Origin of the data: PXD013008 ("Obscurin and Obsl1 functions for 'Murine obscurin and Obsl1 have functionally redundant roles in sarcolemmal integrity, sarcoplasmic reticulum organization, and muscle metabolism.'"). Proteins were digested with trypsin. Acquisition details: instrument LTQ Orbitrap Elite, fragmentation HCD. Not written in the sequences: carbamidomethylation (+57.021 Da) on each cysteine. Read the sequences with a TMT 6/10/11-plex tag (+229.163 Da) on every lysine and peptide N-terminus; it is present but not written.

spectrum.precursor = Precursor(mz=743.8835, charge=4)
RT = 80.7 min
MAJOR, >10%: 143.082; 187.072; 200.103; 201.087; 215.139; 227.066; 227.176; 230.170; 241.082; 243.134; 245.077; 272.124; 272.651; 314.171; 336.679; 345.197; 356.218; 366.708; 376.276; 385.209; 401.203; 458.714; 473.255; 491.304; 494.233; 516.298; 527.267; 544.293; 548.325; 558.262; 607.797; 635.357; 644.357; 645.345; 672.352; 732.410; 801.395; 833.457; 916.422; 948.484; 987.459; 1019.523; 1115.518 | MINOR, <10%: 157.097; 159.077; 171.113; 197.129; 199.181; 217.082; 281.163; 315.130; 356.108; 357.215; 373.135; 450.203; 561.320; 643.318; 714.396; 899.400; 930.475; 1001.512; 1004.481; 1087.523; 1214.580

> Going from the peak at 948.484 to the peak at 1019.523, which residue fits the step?
gap=71.039; residue=alanine (A); residue mass=71.037

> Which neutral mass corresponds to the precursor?
The value is 2971.505 Da, the product of (m/z − 1.00728) and 4.

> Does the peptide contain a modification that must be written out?
No, none to report.

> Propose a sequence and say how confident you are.
1. DQAQEDAQVAAEILEIADTPSGDK: almost certain, 99%

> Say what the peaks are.
143.08  AA internal
159.08  DA-CO internal
171.11  VA internal
187.07  DA internal
199.18  IL-CO internal
200.10  QA internal
201.09  AE internal
215.14  EI-CO internal
217.08  DT internal
227.07  ED-H2O internal
227.18  IL internal
230.17  tag ion
243.13  EI internal
245.08  ED internal
272.12  AAE internal
314.17  AEI internal
315.13  DAQ internal
345.20  b(1)
356.22  EIL internal
366.71  y(5)^2
373.14  QED internal
376.28  y(1)
385.21  AAEI internal
401.20  IADT internal
473.26  b(2)
491.30  y(2)
516.30  a(3)
527.27  b(3)-NH3
544.29  b(3)
548.33  y(3)
635.36  y(4)
644.36  a(4)
672.35  b(4)
714.40  y(5)-H2O
732.41  y(5)
801.40  b(5)
833.46  y(6)
899.40  b(6)-NH3
916.42  b(6)
930.48  y(7)-H2O
948.48  y(7)
987.46  b(7)
1001.51  y(8)-H2O
1019.52  y(8)
1087.52  a(8)
1115.52  b(8)
1214.58  b(9)

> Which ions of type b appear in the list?
b1, b2, b3, b4, b5, b6, b7, b8 and b9.